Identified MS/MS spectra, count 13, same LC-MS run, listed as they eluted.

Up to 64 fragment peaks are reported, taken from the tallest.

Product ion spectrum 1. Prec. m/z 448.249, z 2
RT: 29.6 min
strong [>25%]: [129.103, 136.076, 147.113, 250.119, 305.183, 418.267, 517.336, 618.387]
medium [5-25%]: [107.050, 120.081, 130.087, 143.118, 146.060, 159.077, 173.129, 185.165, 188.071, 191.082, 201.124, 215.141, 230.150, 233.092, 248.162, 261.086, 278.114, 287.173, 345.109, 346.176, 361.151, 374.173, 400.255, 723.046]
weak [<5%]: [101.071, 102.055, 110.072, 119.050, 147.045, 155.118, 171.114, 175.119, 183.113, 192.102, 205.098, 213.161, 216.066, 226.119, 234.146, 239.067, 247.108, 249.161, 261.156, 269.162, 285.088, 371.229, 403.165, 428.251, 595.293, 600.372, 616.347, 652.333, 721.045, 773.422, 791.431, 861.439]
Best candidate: NYTVIGTK, confident
Backbone bonds with an ion: 6 of 7
Explained peaks:
* 129.103 = y_1-H2O
* 130.087 = y_1-NH3
* 136.076 = Y immonium
* 143.118 = int IG-CO
* 147.113 = y_1
* 159.077 = int GT
* 171.114 = int IG
* 185.165 = int VI-CO
* 201.124 = y_4-NH3^2+
* 213.161 = int VI
* 230.150 = y_2-H2O
* 248.162 = y_2
* 250.119 = a_2
* 261.086 = b_2-NH3
* 278.114 = b_2
* 287.173 = y_3-H2O
* 305.183 = y_3
* 361.151 = b_3-H2O
* 371.229 = int TVIG
* 400.255 = y_4-H2O
* 418.267 = y_4
* 517.336 = y_5
* 600.372 = y_6-H2O
* 618.387 = y_6

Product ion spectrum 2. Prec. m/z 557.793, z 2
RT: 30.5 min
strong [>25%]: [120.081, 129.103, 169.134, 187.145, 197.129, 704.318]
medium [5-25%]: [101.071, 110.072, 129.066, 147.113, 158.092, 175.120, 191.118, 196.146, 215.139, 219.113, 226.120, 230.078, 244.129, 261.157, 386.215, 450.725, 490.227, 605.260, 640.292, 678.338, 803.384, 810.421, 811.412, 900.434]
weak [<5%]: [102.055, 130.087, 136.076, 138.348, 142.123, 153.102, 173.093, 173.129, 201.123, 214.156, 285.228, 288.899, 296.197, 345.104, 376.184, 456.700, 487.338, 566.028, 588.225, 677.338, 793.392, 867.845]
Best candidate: TLPVVDNDNK, confident
Backbone bonds with an ion: 8 of 9
Explained peaks:
* 129.103 = y_1-H2O
* 130.087 = y_1-NH3
* 147.113 = y_1
* 187.145 = a_2
* 197.129 = b_2-H2O
* 215.139 = b_2
* 230.078 = int DN
* 244.129 = y_2-NH3
* 261.157 = y_2
* 296.197 = int PVV
* 345.104 = int DND
* 376.184 = y_3
* 450.725 = y_8^2+
* 490.227 = y_4
* 588.225 = y_5-NH3
* 605.260 = y_5
* 640.292 = int PVVDND
* 704.318 = y_6
* 803.384 = y_7
* 900.434 = y_8

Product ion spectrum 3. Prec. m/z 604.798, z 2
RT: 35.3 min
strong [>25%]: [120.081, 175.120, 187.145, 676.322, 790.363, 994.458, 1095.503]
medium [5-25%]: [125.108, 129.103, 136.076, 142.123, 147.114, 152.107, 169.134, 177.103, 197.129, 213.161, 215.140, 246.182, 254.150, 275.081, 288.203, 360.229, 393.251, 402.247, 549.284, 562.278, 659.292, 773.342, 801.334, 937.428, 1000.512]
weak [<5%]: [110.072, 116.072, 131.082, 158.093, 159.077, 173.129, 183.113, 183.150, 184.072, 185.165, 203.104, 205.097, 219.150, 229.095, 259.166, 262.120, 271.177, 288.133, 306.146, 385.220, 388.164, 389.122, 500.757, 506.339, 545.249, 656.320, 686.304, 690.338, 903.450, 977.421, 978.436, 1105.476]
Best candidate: LTGFNNC(+57.02)NIR, confident
Backbone bonds with an ion: 9 of 9
Explained peaks:
* 120.081 = F immonium
* 131.082 = int TG-CO
* 158.093 = y_1-NH3
* 159.077 = int TG
* 175.120 = y_1
* 177.103 = int GF-CO
* 187.145 = a_2
* 197.129 = b_2-H2O
* 205.097 = int GF
* 215.140 = b_2
* 229.095 = int NN
* 254.150 = b_3-H2O
* 262.120 = int FN
* 271.177 = y_2-NH3
* 275.081 = int NC(+57.02)
* 288.133 = int TGF-H2O
* 288.203 = y_2
* 306.146 = int TGF
* 385.220 = y_3-NH3
* 388.164 = int C(+57.02)NI
* 389.122 = int NNC(+57.02)
* 402.247 = y_3
* 545.249 = y_4-NH3
* 562.278 = y_4
* 659.292 = y_5-NH3
* 676.322 = y_5
* 773.342 = y_6-NH3
* 790.363 = y_6
* 937.428 = y_7
* 977.421 = y_8-NH3
* 994.458 = y_8
* 1095.503 = y_9

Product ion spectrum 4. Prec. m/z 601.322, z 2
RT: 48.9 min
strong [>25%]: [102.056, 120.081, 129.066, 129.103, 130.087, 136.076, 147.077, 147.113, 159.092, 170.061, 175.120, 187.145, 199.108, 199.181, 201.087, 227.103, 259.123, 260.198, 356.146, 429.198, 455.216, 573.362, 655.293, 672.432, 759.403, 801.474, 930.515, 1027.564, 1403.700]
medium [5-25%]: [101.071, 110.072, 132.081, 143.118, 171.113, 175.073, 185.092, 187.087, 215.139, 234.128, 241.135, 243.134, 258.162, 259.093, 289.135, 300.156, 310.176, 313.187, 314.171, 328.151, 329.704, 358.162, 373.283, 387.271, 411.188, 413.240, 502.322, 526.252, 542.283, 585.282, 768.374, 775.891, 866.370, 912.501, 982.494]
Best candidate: SSPEEVAELIK, confident
Backbone bonds with an ion: 9 of 10
Explained peaks:
* 102.056 = E immonium
* 129.103 = y_1-H2O
* 130.087 = y_1-NH3
* 147.077 = a_2
* 147.113 = y_1
* 175.073 = b_2
* 260.198 = y_2
* 300.156 = int EVA
* 314.171 = int AEL
* 356.146 = int PEE
* 358.162 = int EEV
* 373.283 = y_3
* 413.240 = int VAEL
* 429.198 = int EEVA
* 455.216 = int PEEV
* 502.322 = y_4
* 526.252 = int PEEVA
* 573.362 = y_5
* 655.293 = int PEEVAE
* 672.432 = y_6
* 801.474 = y_7
* 912.501 = y_8-H2O
* 930.515 = y_8
* 1027.564 = y_9

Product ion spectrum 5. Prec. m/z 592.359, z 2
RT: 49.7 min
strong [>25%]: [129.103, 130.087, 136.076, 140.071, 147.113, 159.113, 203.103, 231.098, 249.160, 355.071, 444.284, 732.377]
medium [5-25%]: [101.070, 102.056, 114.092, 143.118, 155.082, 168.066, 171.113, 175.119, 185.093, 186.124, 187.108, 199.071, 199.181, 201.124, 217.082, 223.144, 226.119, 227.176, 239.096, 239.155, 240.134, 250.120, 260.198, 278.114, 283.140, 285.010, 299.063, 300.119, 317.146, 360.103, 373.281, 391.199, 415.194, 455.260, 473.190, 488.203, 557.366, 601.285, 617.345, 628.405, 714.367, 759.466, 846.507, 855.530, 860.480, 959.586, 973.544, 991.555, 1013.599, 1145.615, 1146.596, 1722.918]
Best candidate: VASANLALPSLK, confident
Backbone bonds with an ion: 7 of 11
Explained peaks:
* 129.103 = y_1-H2O
* 130.087 = y_1-NH3
* 143.118 = a_2
* 147.113 = y_1
* 171.113 = b_2
* 240.134 = b_3-H2O
* 260.198 = y_2
* 444.284 = y_4
* 557.366 = y_5
* 628.405 = y_6
* 855.530 = y_8
* 1013.599 = y_10

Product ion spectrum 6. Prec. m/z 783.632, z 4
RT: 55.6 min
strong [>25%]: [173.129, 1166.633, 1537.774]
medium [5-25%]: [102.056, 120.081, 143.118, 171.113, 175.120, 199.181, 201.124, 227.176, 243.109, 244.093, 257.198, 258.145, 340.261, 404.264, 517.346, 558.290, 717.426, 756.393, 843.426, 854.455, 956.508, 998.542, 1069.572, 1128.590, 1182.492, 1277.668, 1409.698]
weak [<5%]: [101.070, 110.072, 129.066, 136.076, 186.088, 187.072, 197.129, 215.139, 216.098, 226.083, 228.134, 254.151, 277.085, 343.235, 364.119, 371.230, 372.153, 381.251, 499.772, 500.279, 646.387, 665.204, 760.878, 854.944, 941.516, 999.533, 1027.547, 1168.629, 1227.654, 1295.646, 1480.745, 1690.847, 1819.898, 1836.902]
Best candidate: SIGLFDADSM(+15.99)ELEGLGANEPAGSHAEITKR, confident
Backbone bonds with an ion: 19 of 29
Explained peaks:
* 101.070 = int GA-CO
* 102.056 = E immonium
* 110.072 = H immonium
* 120.081 = F immonium
* 129.066 = int GA
* 143.118 = int IG-CO
* 171.113 = int IG
* 173.129 = a_2
* 175.120 = y_1
* 186.088 = int AN
* 187.072 = int DA
* 197.129 = int IT-H2O
* 201.124 = b_2
* 215.139 = int IT
* 216.098 = int AGS
* 226.083 = int NE-H2O
* 228.134 = int GLG
* 243.109 = int GAN
* 244.093 = int NE
* 258.145 = b_3
* 277.085 = int M(+15.99)E
* 343.235 = a_4
* 364.119 = int SM(+15.99)E
* 371.230 = b_4
* 372.153 = int GANE
* 404.264 = y_3
* 499.772 = y_9^2+
* 500.279 = b_5-H2O
* 517.346 = y_4
* 646.387 = y_5
* 717.426 = y_6
* 760.878 = y_15-NH3^2+
* 854.455 = y_17^2+
* 941.516 = y_8
* 998.542 = y_9
* 1069.572 = y_10
* 1166.633 = y_11
* 1182.492 = b_11
* 1277.668 = y_12-H2O
* 1295.646 = y_12
* 1409.698 = y_13
* 1480.745 = y_14
* 1537.774 = y_15
* 1690.847 = y_17-NH3
* 1819.898 = y_18-NH3
* 1836.902 = y_18

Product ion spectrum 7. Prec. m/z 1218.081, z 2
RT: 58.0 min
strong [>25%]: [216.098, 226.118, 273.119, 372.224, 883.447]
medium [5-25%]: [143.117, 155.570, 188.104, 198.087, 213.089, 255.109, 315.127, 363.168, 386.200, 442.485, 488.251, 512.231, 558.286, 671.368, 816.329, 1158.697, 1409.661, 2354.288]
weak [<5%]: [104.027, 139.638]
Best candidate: NTGIQSFITGQEEM(+15.99)PDIADPQK, fairly confident
Backbone bonds with an ion: 7 of 21
Explained peaks:
* 188.104 = a_2
* 198.087 = b_2-H2O
* 213.089 = int PD
* 216.098 = b_2
* 226.118 = int PQ
* 255.109 = b_3-H2O
* 273.119 = b_3
* 315.127 = int GQE
* 363.168 = int QSF
* 372.224 = y_3
* 386.200 = b_4
* 512.231 = int PDIAD
* 558.286 = y_5
* 671.368 = y_6
* 883.447 = y_8

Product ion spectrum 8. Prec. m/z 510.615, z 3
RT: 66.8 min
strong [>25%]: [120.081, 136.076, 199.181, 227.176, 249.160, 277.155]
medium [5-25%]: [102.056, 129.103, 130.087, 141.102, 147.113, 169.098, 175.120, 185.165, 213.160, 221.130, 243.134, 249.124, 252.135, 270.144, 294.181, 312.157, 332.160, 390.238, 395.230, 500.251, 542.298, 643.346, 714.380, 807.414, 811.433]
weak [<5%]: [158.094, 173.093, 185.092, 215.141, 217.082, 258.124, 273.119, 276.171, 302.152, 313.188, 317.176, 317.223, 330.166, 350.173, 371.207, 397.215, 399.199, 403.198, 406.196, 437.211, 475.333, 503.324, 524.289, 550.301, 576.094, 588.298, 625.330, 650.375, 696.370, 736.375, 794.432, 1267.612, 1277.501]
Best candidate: LIYLESPATFTFK, confident
Backbone bonds with an ion: 10 of 12
Explained peaks:
* 102.056 = E immonium
* 120.081 = F immonium
* 129.103 = y_1-H2O
* 130.087 = y_1-NH3
* 136.076 = Y immonium
* 141.102 = int PA-CO
* 147.113 = y_1
* 169.098 = int PA
* 173.093 = int AT
* 185.092 = int SP
* 199.181 = a_2
* 215.141 = int LE-CO
* 217.082 = int ES
* 221.130 = int TF-CO
* 227.176 = b_2
* 243.134 = int LE
* 249.124 = int TF
* 252.135 = int PAT-H2O
* 270.144 = int PAT
* 276.171 = y_2-H2O
* 277.155 = y_2-NH3
* 294.181 = y_2
* 312.157 = int LES-H2O
* 330.166 = int LES
* 332.160 = int TFT-H2O
* 350.173 = int TFT
* 390.238 = b_3
* 395.230 = y_3
* 397.215 = y_7-H2O^2+
* 406.196 = int YLE
* 503.324 = b_4
* 524.289 = y_4-H2O
* 542.298 = y_4
* 625.330 = y_5-H2O
* 643.346 = y_5
* 696.370 = y_6-H2O
* 714.380 = y_6
* 811.433 = y_7

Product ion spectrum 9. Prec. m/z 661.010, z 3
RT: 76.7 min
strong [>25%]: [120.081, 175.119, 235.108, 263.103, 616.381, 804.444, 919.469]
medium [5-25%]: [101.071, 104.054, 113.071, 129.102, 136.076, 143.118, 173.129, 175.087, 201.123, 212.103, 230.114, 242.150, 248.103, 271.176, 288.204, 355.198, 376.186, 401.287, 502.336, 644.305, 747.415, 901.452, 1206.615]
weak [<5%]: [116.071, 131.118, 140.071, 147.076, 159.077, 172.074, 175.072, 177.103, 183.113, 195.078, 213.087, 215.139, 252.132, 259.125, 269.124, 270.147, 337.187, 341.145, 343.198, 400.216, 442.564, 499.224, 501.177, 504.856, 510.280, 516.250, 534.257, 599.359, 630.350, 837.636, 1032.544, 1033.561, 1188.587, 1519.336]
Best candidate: DFIQTGISSIDGMNTLIR, confident
Backbone bonds with an ion: 12 of 17
Explained peaks:
* 101.071 = Q immonium
* 104.054 = M immonium
* 120.081 = F immonium
* 147.076 = int SS-CO
* 159.077 = int TG
* 173.129 = int IS-CO
* 175.072 = int SS
* 175.119 = y_1
* 183.113 = int IS-H2O
* 201.123 = int IS
* 212.103 = int QT-H2O
* 215.139 = int TL
* 230.114 = int QT
* 235.108 = a_2
* 242.150 = int IQ
* 263.103 = b_2
* 271.176 = y_2-NH3
* 288.204 = y_2
* 343.198 = int IQT
* 376.186 = b_3
* 401.287 = y_3
* 502.336 = y_4
* 599.359 = y_5-NH3
* 616.381 = y_5
* 644.305 = b_6-H2O
* 747.415 = y_6
* 804.444 = y_7
* 901.452 = y_8-H2O
* 919.469 = y_8
* 1032.544 = y_9
* 1206.615 = y_11

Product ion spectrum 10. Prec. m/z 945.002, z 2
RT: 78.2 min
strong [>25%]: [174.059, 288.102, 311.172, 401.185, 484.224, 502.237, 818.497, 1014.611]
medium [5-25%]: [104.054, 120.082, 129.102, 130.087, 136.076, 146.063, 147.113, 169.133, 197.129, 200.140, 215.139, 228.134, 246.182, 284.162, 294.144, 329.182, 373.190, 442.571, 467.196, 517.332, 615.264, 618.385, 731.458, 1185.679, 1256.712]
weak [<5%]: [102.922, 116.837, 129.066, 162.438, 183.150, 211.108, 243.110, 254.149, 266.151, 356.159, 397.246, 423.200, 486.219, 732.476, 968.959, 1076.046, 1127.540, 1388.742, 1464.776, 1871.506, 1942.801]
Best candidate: (+42.01)-MNITMAGNPVSLTGTLVK, confident
Backbone bonds with an ion: 13 of 17
Explained peaks:
* 104.054 = M immonium
* 129.066 = int AG
* 129.102 = y_1-H2O
* 130.087 = y_1-NH3
* 146.063 = a_1
* 147.113 = y_1
* 169.133 = int PV-CO
* 174.059 = b_1
* 197.129 = int PV
* 200.140 = int NI-CO
* 215.139 = int IT
* 228.134 = int NI
* 243.110 = int AGN
* 246.182 = y_2
* 266.151 = int PVS-H2O
* 284.162 = int PVS
* 288.102 = b_2
* 311.172 = int NPV
* 329.182 = int NIT
* 373.190 = a_3
* 397.246 = int PVSL
* 401.185 = b_3
* 484.224 = b_4-H2O
* 502.237 = b_4
* 517.332 = y_5
* 615.264 = b_5-H2O
* 618.385 = y_6
* 731.458 = y_7
* 818.497 = y_8
* 1014.611 = y_10
* 1185.679 = y_12
* 1256.712 = y_13

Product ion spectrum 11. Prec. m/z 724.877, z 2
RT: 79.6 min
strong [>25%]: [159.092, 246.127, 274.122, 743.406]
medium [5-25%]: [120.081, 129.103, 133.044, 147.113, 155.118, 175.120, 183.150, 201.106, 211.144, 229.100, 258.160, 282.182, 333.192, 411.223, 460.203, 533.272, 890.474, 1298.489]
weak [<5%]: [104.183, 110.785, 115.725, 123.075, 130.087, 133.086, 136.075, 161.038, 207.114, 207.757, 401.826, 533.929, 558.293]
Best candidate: C(+57.02)LWVFPLAEWK, confident
Backbone bonds with an ion: 7 of 10
Explained peaks:
* 120.081 = F immonium
* 129.103 = y_1-H2O
* 130.087 = y_1-NH3
* 133.044 = a_1
* 147.113 = y_1
* 159.092 = W immonium
* 183.150 = int PL-CO
* 211.144 = int PL
* 246.127 = a_2
* 274.122 = b_2
* 282.182 = int PLA
* 333.192 = y_2
* 411.223 = int PLAE
* 460.203 = b_3
* 533.272 = y_4
* 743.406 = y_6
* 890.474 = y_7

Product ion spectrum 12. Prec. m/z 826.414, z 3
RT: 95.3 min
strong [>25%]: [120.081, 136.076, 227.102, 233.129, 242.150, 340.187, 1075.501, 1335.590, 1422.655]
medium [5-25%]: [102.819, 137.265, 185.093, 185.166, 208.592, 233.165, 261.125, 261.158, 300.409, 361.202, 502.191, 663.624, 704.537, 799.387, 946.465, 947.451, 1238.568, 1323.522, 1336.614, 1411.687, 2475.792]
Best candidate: GALFLDPELVSPYEFFQYWR, fairly confident
Backbone bonds with an ion: 8 of 19
Explained peaks:
* 120.081 = F immonium
* 136.076 = Y immonium
* 185.093 = int SP
* 227.102 = int PE
* 233.129 = int PY-CO
* 242.150 = b_3
* 261.125 = int PY
* 340.187 = int PEL
* 361.202 = y_2
* 799.387 = y_5
* 946.465 = y_6
* 1075.501 = y_7
* 1238.568 = y_8
* 1335.590 = y_9
* 1422.655 = y_10

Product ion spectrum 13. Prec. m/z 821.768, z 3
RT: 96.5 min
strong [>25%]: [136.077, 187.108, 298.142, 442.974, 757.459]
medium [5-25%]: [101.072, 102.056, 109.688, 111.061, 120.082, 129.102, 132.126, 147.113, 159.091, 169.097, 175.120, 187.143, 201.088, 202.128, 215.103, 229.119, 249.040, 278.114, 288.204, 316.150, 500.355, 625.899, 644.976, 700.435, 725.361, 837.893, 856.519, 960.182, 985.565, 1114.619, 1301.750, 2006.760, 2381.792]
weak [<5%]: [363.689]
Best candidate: VSTWDSLIVNYAEEVGAEVLIR, fairly confident
Backbone bonds with an ion: 9 of 21
Explained peaks:
* 102.056 = E immonium
* 136.077 = Y immonium
* 159.091 = W immonium
* 169.097 = b_2-H2O
* 175.120 = y_1
* 187.108 = b_2
* 201.088 = int AE
* 229.119 = int EV
* 278.114 = int NY
* 288.204 = y_2
* 298.142 = int DSL-H2O
* 316.150 = int DSL
* 500.355 = y_4
* 700.435 = y_6
* 757.459 = y_7
* 856.519 = y_8
* 985.565 = y_9
* 1114.619 = y_10

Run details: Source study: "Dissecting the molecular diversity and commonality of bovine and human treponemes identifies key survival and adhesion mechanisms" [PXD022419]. Recorded for this sample: material: cell pellet. The digestion used trypsin. Acquired on Q Exactive.